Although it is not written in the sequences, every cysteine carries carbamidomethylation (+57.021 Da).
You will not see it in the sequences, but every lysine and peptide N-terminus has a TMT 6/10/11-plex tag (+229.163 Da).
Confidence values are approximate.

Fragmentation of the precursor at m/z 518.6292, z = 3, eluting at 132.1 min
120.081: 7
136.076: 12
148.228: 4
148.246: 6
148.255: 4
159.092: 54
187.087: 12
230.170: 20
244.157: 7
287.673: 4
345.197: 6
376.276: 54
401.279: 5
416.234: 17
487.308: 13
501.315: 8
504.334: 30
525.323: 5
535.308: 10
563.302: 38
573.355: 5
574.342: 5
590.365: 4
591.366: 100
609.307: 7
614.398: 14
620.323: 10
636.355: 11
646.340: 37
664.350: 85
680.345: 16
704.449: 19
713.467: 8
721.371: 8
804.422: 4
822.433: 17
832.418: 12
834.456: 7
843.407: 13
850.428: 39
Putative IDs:
1. DAFTWLSQK	0.99
Mods: only the fixed ones | Calculated mass: 1552.8655 Da | From protein: Pregnancy zone protein-like (PZP, A0ABI7YCX2) | Residues: 1072-1080 | Measured neutral mass: 1552.866 Da | Residues the ladder does not order: none
Fragment matches:
- imm(F), 120.081
- imm(W), 159.092
- cleaved tag, 230.170
- y2-NH3++, 244.157
- y3-NH3++, 287.673
- b1+, 345.197
- y1+, 376.276
- b2+, 416.234
- y2-NH3+, 487.308
- y2+, 504.334
- a3+, 535.308
- b3+, 563.302
- y3-H2O+, 573.355
- y3-NH3+, 574.342
- y3+, 591.366
- a4+, 636.355
- b4-H2O+, 646.340
- b4+, 664.350
- y4+, 704.449
- a5+, 822.433
- b5-H2O+, 832.418
- b5+, 850.428

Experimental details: The sample is from Felis catus. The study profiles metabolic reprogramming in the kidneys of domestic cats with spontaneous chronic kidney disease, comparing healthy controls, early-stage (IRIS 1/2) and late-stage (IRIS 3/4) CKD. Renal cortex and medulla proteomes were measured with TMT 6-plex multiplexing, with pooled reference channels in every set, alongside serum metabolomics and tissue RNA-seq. Sample conditions: material: kidney medulla. The protein sample was treated with trypsin for digestion. The spectra were recorded on Orbitrap Fusion Lumos.